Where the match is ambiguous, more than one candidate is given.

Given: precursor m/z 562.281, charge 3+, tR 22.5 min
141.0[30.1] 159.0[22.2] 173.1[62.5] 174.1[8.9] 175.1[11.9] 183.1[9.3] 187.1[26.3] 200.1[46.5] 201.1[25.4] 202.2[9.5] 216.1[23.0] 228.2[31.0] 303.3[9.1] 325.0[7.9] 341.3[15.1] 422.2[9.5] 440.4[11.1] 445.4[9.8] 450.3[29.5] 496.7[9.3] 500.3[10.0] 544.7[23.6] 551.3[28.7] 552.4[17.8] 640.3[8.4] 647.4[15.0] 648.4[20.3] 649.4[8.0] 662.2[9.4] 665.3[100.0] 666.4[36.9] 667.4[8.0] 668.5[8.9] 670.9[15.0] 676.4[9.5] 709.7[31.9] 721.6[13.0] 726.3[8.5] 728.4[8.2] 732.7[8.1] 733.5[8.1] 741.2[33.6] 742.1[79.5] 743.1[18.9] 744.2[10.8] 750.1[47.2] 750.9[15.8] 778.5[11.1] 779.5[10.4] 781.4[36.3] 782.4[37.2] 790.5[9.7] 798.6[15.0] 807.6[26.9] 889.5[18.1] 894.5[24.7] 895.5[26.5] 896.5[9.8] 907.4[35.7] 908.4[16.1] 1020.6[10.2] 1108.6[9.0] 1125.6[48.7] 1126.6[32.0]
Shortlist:
1) ADGTSKPSYINTFQR	0.99
Elemental formula: C73H113N21O25 | Explained intensity: 48% | Source protein: Endoglucanase F (celCCF, P37698) | Species: Ruminiclostridium cellulolyticum | Precursor neutral mass: 1683.821 Da
Interpreted peaks:
141.0[30.1][unknown] 159.0[22.2][a2] 173.1[62.5][b4^2] 174.1[8.9][unknown] 175.1[11.9][y1] 183.1[9.3][unknown] 187.1[26.3][b2] 200.1[46.5][unknown] 201.1[25.4][unknown] 202.2[9.5][unknown] 216.1[23.0][a3] 228.2[31.0][unknown] 303.3[9.1][y2] 325.0[7.9][unknown] 341.3[15.1][unknown] 422.2[9.5][unknown] 440.4[11.1][unknown] 445.4[9.8][b9-18^2] 450.3[29.5][y3] 496.7[9.3][unknown] 500.3[10.0][unknown] 544.7[23.6][unknown] 551.3[28.7][y4] 552.4[17.8][unknown] 640.3[8.4][unknown] 647.4[15.0][y5-18] 648.4[20.3][unknown] 649.4[8.0][unknown] 662.2[9.4][unknown] 665.3[100.0][y5] 666.4[36.9][y5 isotope] 667.4[8.0][unknown] 668.5[8.9][unknown] 670.9[15.0][y11^2] 676.4[9.5][unknown] 709.7[31.9][unknown] 721.6[13.0][y12^2] 726.3[8.5][b8-18] 728.4[8.2][unknown] 732.7[8.1][unknown] 733.5[8.1][unknown] 741.2[33.6][unknown] 742.1[79.5][unknown] 743.1[18.9][unknown] 744.2[10.8][unknown] 750.1[47.2][y13^2] 750.9[15.8][unknown] 778.5[11.1][y6] 779.5[10.4][unknown] 781.4[36.3][unknown] 782.4[37.2][unknown] 790.5[9.7][unknown] 798.6[15.0][unknown] 807.6[26.9][y14^2] 889.5[18.1][b9-18] 894.5[24.7][unknown] 895.5[26.5][unknown] 896.5[9.8][unknown] 907.4[35.7][b9] 908.4[16.1][b9 isotope] 1020.6[10.2][b10] 1108.6[9.0][y9-17] 1125.6[48.7][y9] 1126.6[32.0][y9 isotope]

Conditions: Sample conditions: organism: Ruminiclostridium cellulolyticum + Desulfovibrio vulgaris + Methanospirillum hungatei + Methanosaeta concilii; strain: H10 + Hildenborough + JF-1 + GP6; material: cells (quad-culture cell pellet); medium: modified VM medium with 10 g/L cellulose. Peptides were produced with trypsin as the protease. Fragmentation by HCD; spectra measured on LTQ Orbitrap Elite. Expect fragment mass errors of up to 0.5 m/z.